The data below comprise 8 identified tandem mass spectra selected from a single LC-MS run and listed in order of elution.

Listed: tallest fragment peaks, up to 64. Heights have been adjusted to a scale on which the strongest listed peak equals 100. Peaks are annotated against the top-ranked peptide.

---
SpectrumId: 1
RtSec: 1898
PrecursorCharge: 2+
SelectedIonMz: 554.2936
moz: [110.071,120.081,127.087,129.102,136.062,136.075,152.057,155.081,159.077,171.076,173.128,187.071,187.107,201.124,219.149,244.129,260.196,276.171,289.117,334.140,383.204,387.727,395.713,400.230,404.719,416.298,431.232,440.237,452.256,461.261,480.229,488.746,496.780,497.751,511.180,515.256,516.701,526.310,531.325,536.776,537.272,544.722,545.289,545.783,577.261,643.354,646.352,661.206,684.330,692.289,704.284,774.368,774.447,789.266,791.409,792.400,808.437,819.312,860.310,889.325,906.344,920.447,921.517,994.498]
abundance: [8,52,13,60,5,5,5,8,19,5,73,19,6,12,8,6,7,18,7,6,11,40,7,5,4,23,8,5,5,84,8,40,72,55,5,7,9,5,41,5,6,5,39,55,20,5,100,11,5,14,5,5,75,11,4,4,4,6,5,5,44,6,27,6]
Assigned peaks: 260.20 -> y2+; 416.30 -> y3+; 531.33 -> y4+; 646.35 -> y5+; 774.45 -> y6+; 387.73 -> y6++; 921.52 -> y7+; 461.26 -> y7++; 496.78 -> y8++; 187.07 -> b2+; 334.14 -> b3+; 577.26 -> b5+; 692.29 -> b6+; 488.75 -> b8++; 452.26 -> y7-H2O++; 480.23 -> b8-NH3++; 159.08 -> a2+; 545.29 -> parent-H2O++; 545.78 -> parent-NH3++; 244.13 -> KD internal; 276.17 -> FK internal; 400.23 -> DRK internal; 515.26 -> KDDR internal; 120.08 -> Imm-F
Proposed sequence: DAFKDDRKI
Confidence: 99%

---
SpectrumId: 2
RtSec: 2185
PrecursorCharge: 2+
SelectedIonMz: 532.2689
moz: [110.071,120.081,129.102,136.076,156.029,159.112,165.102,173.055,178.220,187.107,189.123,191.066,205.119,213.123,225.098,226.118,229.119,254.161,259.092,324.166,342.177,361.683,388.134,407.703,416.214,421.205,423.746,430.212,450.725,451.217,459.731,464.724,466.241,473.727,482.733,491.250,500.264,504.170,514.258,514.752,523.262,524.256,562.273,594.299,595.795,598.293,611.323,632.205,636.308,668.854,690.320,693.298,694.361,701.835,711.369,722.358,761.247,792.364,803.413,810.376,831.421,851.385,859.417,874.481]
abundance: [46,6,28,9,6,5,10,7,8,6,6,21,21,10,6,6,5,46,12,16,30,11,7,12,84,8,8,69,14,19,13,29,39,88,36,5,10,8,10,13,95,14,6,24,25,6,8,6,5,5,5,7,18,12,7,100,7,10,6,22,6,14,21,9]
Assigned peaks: 205.12 -> y2+; 342.18 -> y3+; 598.29 -> y5+; 810.38 -> y7+; 254.16 -> b2+; 466.24 -> b4+; 594.30 -> b5+; 722.36 -> b6+; 361.68 -> b6++; 859.42 -> b7+; 430.21 -> b7++; 473.73 -> b8++; 187.11 -> y2-H2O+; 324.17 -> y3-H2O+; 792.36 -> y7-H2O+; 421.21 -> b7-H2O++; 464.72 -> b8-H2O++; 694.36 -> a6+; 831.42 -> a7+; 523.26 -> parent-H2O++; 225.10 -> HS internal; 693.30 -> PDQQHS internal; 110.07 -> Imm-H
Proposed sequence: PRPDQQHSV
Confidence: 99%

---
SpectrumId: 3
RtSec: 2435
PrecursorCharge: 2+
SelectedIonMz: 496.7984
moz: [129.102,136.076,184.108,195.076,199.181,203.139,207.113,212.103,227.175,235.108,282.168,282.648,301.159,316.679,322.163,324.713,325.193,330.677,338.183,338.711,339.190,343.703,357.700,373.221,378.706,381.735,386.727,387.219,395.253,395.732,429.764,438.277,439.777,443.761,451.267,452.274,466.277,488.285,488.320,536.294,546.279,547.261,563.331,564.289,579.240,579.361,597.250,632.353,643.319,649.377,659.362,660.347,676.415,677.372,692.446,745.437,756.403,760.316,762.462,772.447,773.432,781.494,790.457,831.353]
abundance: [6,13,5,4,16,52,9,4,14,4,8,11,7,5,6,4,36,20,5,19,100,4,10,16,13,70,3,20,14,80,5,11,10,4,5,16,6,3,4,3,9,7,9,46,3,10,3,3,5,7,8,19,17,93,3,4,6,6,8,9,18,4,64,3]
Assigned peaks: 203.14 -> y2+; 781.49 -> y7+; 439.78 -> y8++; 212.10 -> b2+; 564.29 -> b5+; 282.65 -> b5++; 677.37 -> b6+; 339.19 -> b6++; 790.46 -> b7+; 395.73 -> b7++; 452.27 -> b8++; 195.08 -> b2-NH3+; 546.28 -> b5-H2O+; 547.26 -> b5-NH3+; 659.36 -> b6-H2O+; 660.35 -> b6-NH3+; 330.68 -> b6-NH3++; 772.45 -> b7-H2O+; 773.43 -> b7-NH3+; 386.73 -> b7-H2O++; 387.22 -> b7-NH3++; 443.76 -> b8-NH3++; 184.11 -> a2+; 536.29 -> a5+; 649.38 -> a6+; 762.46 -> a7+; 488.29 -> parent-NH3++; 199.18 -> LI-CO internal; 227.18 -> LI internal; 338.18 -> SHL internal; 451.27 -> SHLI internal; 466.28 -> KSHL internal; 563.33 -> PKSHL internal; 676.42 -> PKSHLI internal
Proposed sequence: NPKSHLIIA
Confidence: 99%

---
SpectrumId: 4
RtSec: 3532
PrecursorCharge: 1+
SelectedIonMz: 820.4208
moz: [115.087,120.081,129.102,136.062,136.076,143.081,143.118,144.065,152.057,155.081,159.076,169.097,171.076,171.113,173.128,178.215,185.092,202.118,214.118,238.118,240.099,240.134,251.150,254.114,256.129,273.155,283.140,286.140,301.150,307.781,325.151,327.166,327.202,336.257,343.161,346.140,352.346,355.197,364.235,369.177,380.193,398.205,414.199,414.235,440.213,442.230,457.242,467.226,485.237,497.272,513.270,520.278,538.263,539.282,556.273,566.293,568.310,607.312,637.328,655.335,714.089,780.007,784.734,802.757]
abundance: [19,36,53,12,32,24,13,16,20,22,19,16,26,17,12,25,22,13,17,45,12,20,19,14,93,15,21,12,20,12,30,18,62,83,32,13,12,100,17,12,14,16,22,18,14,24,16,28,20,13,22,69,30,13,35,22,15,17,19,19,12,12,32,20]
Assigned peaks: 520.28 -> y5+; 607.31 -> y6+; 143.08 -> b2+; 214.12 -> b3+; 301.15 -> b4+; 398.21 -> b5+; 485.24 -> b6+; 556.27 -> b7+; 655.34 -> b8+; 283.14 -> b4-H2O+; 380.19 -> b5-H2O+; 467.23 -> b6-H2O+; 538.26 -> b7-H2O+; 637.33 -> b8-H2O+; 115.09 -> a2+; 273.16 -> a4+; 457.24 -> a6+; 238.12 -> ASP-H2O internal; 256.13 -> ASP internal; 327.17 -> AASP internal; 343.16 -> ASPS internal; 355.20 -> PSAV internal; 120.08 -> Imm-F
Proposed sequence: AAASPSAVF
Confidence: 99%

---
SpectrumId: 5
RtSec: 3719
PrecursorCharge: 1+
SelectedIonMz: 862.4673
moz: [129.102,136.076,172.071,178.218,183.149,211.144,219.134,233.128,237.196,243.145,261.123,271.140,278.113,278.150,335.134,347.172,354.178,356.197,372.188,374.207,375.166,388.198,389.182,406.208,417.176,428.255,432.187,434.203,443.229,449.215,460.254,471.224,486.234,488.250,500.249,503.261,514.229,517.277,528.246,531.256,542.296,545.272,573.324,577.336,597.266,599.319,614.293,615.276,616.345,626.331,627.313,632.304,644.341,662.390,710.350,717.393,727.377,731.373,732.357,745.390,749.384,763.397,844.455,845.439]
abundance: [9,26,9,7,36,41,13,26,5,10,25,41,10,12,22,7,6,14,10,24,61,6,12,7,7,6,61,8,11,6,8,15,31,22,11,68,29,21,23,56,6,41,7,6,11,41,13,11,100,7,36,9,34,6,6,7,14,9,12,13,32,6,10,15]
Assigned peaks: 219.13 -> y2+; 749.38 -> y7+; 211.14 -> b2+; 374.21 -> b3+; 488.25 -> b4+; 545.27 -> b5+; 644.34 -> b6+; 745.39 -> b7+; 731.37 -> y7-H2O+; 732.36 -> y7-NH3+; 471.22 -> b4-NH3+; 528.25 -> b5-NH3+; 626.33 -> b6-H2O+; 627.31 -> b6-NH3+; 727.38 -> b7-H2O+; 183.15 -> a2+; 460.25 -> a4+; 517.28 -> a5+; 616.35 -> a6+; 717.39 -> a7+; 844.46 -> parent-H2O+; 845.44 -> parent-NH3+; 271.14 -> NGV internal; 335.13 -> YNG internal; 372.19 -> NGVT internal; 375.17 -> PYN internal; 432.19 -> PYNG internal; 434.20 -> YNGV internal; 531.26 -> PYNGV internal; 632.30 -> PYNGVT internal; 136.08 -> Imm-Y
Proposed sequence: LPYNGVTV
Confidence: 99%

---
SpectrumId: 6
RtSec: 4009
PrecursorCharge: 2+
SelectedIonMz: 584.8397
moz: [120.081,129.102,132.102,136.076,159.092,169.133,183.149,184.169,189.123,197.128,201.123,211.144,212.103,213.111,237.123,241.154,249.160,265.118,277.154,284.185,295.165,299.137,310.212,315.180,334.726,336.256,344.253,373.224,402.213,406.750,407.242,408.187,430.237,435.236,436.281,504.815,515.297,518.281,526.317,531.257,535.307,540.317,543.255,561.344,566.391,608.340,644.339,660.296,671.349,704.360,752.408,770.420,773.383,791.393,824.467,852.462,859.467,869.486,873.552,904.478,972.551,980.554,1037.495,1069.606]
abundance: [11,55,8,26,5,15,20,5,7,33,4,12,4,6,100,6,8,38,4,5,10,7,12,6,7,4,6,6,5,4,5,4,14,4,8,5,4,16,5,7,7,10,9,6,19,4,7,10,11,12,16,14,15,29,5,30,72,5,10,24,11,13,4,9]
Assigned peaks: 189.12 -> y2+; 561.34 -> y5+; 859.47 -> y8+; 430.24 -> y8++; 972.55 -> y9+; 1069.61 -> y10+; 535.31 -> y10++; 197.13 -> b2+; 310.21 -> b3+; 608.34 -> b6+; 852.46 -> b8+; 980.55 -> b9+; 540.32 -> b10++; 169.13 -> a2+; 824.47 -> a8+; 299.14 -> PNS internal; 373.22 -> PFK internal; 543.26 -> PNSPF internal; 671.35 -> PNSPFK internal; 120.08 -> Imm-F
Proposed sequence: VPIPNSPFKVA
Confidence: 99%
Likely also present: TYISWKEEL, 2+, precursor 584.80. Ions: 132.10 -> y1+; 265.12 -> b2+; 518.28 -> y4+; 704.36 -> y5+; 791.39 -> y6+; 904.48 -> y7+; 1037.50 -> b8+

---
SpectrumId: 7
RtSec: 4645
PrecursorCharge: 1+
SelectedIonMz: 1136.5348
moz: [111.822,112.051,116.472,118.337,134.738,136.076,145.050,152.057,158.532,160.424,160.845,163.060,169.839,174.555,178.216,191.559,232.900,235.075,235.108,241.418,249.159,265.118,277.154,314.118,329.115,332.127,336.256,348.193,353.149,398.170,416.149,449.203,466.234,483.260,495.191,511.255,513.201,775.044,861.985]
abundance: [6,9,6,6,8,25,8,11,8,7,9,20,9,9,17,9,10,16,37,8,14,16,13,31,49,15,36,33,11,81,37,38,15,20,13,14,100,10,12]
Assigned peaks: 329.12 -> y2+; 416.15 -> y3+; 513.20 -> y4+; 235.11 -> b2+; 398.17 -> b3+; 511.26 -> b4+; 265.12 -> y2-CH4SO+; 449.20 -> y4-CH4SO+; 495.19 -> y4-H2O+; 483.26 -> a4+; 235.08 -> SM(+15.99) internal; 249.16 -> YL-CO internal; 277.15 -> YL internal; 314.12 -> PSM(+15.99)-H2O internal; 332.13 -> PSM(+15.99) internal; 348.19 -> AYL internal; 136.08 -> Imm-Y
Proposed sequence: YAYLLPSM(+15.99)Y
Confidence: 99%

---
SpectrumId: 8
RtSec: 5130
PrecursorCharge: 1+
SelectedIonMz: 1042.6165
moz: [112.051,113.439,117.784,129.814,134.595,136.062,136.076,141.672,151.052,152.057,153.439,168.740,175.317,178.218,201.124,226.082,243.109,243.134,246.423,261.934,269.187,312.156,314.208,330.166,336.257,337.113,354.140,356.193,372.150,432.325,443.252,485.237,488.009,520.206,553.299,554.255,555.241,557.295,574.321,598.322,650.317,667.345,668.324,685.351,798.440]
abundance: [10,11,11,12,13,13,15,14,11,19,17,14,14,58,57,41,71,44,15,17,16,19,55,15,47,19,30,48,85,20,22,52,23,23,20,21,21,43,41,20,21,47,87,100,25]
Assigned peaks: 201.12 -> b2+; 314.21 -> b3+; 443.25 -> b4+; 557.30 -> b5+; 685.35 -> b6+; 798.44 -> b7+; 667.35 -> b6-H2O+; 668.32 -> b6-NH3+; 354.14 -> ENQ-H2O internal; 356.19 -> NQI internal; 372.15 -> ENQ internal; 485.24 -> IENQ internal
Proposed sequence: SLIENQILL
Confidence: 98%

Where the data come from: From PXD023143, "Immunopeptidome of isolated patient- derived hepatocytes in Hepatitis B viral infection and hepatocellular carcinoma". The sample comes from Homo sapiens. The sample: extract: HLA-I bound peptides (immunoprecipitation). The samples were not digested with a protease. Mass spectrometer Orbitrap Fusion Lumos, fragmentation HCD.